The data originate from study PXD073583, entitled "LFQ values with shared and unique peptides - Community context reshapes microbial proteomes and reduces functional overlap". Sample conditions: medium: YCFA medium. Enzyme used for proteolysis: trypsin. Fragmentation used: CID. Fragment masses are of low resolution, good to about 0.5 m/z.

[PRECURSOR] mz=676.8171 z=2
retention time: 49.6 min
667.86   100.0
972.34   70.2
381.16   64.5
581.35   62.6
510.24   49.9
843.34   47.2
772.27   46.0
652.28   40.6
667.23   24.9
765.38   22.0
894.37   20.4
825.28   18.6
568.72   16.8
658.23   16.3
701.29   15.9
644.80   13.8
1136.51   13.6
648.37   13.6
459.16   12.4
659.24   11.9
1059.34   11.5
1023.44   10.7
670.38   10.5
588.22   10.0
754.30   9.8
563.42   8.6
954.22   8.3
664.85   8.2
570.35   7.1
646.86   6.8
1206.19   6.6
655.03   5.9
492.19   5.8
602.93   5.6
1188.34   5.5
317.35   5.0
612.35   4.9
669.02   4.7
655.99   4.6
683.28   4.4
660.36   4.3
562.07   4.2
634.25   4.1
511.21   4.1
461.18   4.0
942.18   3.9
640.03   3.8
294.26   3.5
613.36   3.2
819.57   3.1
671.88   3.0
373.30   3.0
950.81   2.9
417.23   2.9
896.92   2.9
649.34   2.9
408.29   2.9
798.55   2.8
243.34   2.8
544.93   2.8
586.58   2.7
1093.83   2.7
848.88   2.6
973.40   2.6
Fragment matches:
294.26  y2 +M(ox)K
381.16  y3 +S
510.24  y4 +E
581.35  y5 +A
652.28  y6 +A
765.38  y7 +L
894.37  y8 +E
1023.44  y9 +E
1136.51  y10 +L
568.72  y10 2+
459.16  b4
588.22  b5 +E
701.29  b6 +L
772.27  b7 +A
843.34  b8 +A
972.34  b9 +E
1059.34  b10 +S
492.19  y4-H2O
634.25  y6-H2O
570.35  b5-H2O
683.28  b6-H2O
754.30  b7-H2O
825.28  b8-H2O
667.86  prec-H2O 2+
511.21  y4 isotope
973.40  b9 isotope
Putative peptide: SELEELAAESM(ox)K
Posterior probability: 99%
Modified residues: oxidation on M11
Share of listed intensity explained: 75%
Bonds covered: 9 of 11
Source protein: ABC-type glycerol-3-phosphate transport system, substrate-binding protein (SAMN02745229_00490, A0A1M5T5D0)
Location: 650-661
Residues whose order the peaks leave open: S1-E2, M11-K12